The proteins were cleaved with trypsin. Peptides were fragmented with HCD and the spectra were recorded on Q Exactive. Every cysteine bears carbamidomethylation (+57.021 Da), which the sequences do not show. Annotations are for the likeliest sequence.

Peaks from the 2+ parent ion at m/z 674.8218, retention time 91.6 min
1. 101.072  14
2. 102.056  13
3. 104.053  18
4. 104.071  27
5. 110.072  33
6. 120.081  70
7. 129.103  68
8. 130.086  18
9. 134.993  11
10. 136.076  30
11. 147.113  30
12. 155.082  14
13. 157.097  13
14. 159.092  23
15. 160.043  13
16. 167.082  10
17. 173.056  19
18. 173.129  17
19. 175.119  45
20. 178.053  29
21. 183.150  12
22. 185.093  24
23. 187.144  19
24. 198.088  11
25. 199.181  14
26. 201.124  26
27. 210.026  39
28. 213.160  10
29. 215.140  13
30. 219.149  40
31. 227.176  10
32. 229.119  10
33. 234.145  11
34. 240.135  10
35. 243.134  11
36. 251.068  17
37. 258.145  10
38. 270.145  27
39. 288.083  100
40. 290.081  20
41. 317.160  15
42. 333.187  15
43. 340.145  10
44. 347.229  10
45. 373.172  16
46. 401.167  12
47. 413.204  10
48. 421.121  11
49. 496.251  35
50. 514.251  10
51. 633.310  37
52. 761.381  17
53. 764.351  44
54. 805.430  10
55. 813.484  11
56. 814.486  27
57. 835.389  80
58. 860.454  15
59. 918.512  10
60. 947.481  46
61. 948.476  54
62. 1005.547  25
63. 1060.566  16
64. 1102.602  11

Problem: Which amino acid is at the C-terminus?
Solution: That is arginine (R).

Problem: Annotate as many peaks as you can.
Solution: [(175.119, "y1+ +R"), (333.187, "y3+ +TG"), (496.251, "y4+ +Y"), (633.310, "y5+ +H"), (764.351, "y6+ +M"), (835.389, "y7+ +A"), (948.476, "y8+ +L"), (173.056, "b2+ +DG"), (288.083, "b3+ +D"), (401.167, "b4+ +L"), (514.251, "b5+ +L"), (373.172, "a4+"), (340.145, "AMH internal"), (104.053, "immonium M"), (110.072, "immonium H"), (136.076, "immonium Y")]

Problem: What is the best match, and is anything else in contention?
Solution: DGDLLAMHYTGR
Est. probability: 0.99
Also possible: nothing close

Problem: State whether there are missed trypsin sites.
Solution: Zero.

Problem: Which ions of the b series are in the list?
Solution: b2, b3, b4 and b5.

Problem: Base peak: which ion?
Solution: It is b3+ at m/z 288.083: the first 3 residues (DGD), charge 1+.